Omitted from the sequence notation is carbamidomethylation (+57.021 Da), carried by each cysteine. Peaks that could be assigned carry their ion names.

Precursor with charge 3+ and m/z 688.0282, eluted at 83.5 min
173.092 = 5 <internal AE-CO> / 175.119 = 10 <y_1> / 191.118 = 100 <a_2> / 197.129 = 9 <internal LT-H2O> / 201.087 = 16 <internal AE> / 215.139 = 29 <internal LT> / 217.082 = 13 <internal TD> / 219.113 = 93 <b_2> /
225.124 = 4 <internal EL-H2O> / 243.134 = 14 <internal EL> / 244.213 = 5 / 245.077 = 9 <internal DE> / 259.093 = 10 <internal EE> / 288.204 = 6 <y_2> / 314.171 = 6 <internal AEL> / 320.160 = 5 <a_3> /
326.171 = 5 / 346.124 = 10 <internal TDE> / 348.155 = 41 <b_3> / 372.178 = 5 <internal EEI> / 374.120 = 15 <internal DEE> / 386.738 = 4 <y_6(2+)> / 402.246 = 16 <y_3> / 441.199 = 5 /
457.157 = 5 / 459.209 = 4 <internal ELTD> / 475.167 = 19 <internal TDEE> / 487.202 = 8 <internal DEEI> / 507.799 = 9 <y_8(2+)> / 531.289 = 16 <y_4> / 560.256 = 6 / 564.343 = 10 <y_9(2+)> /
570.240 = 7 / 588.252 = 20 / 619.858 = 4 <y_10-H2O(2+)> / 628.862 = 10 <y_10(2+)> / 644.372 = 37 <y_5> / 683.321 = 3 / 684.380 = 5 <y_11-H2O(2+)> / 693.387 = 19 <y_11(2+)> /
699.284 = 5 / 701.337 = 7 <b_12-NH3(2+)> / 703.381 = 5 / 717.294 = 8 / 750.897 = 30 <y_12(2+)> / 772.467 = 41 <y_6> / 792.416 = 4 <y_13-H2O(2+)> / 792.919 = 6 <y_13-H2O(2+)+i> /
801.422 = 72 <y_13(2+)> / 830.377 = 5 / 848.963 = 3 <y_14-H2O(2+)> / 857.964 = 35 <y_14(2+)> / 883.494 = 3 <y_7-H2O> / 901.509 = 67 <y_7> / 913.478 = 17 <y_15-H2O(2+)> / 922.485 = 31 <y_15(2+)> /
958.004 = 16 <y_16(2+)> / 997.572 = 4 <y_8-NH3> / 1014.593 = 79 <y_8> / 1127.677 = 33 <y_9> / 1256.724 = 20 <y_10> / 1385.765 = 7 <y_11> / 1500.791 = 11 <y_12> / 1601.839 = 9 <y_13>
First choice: FAELTDEEIIEKLENLR (confidence 0.99)
Modifications: none
Molecular formula: C91H148N22O32
Monoisotopic mass: 2061.0630 Da
Explained intensity: 93%
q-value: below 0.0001
Precursor neutral mass: 2061.063 Da
Order taken from the database: none

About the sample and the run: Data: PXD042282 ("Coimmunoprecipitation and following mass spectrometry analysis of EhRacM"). The sample was taken from Entamoeba histolytica HM-1:IMSS. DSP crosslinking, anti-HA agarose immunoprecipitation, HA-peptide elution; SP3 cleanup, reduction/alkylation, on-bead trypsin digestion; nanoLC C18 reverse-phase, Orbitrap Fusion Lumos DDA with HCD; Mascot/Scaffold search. Experimental condition: strain: HM-1:IMSS; material: trophozoites; genotype: HA-EhRacM overexpression; treatment: DSP crosslinking; medium: BIS medium; extract: anti-HA co-immunoprecipitation eluate. enzyme=trypsin. Instrument used: Orbitrap Fusion Lumos.